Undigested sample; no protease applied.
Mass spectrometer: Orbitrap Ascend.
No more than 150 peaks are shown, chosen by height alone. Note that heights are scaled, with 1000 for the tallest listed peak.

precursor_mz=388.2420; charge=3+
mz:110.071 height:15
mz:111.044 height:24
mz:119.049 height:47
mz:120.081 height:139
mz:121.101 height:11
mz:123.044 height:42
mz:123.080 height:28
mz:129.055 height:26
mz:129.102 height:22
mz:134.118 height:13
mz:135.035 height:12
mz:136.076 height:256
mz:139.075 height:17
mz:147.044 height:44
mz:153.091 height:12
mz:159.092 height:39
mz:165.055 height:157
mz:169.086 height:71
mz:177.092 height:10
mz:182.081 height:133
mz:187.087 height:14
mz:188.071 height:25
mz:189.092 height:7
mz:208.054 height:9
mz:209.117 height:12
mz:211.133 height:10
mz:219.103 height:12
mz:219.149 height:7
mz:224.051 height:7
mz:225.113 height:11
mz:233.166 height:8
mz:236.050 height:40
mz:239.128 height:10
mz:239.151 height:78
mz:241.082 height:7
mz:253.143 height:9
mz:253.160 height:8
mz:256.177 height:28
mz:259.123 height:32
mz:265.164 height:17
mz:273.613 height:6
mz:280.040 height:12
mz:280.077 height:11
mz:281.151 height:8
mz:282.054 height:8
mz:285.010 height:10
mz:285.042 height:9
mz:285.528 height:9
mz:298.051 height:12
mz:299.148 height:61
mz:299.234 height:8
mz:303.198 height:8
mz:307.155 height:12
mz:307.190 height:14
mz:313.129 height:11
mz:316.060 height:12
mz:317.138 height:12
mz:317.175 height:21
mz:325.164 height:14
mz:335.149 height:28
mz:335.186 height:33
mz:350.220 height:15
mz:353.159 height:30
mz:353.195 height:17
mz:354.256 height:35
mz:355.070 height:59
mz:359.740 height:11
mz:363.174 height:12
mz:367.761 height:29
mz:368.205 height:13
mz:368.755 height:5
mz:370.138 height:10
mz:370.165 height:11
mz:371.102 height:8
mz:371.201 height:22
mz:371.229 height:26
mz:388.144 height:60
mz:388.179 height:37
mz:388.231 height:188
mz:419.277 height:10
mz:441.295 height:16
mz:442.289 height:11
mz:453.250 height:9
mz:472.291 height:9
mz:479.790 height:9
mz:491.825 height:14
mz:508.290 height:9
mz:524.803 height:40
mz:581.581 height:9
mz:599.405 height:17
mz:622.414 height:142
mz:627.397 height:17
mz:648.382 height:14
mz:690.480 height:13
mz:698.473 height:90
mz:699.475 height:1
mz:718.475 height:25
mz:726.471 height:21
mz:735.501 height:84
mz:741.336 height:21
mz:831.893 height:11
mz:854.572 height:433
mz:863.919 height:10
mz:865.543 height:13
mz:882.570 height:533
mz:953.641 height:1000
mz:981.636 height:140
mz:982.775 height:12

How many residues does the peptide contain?
A total of 9 residues.

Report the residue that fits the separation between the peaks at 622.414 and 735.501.
The interval measures 113.087 and matches leucine or isoleucine (L/I), residue mass 113.084.

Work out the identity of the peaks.
182.08  y1
281.15  y2
256.18  b2
622.41  b5
735.50  b6
882.57  b7
981.64  b8
239.15  b2-NH3
120.08  b2-NH3²⁺
303.20  b5-NH3²⁺
718.48  b6-NH3
359.74  b6-NH3²⁺
865.54  b7-NH3
854.57  a7
953.64  a8
627.40  PLRLF internal
726.47  PLRLFV internal
136.08  immonium Y

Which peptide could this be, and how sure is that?
VRPLRLFVY - almost certain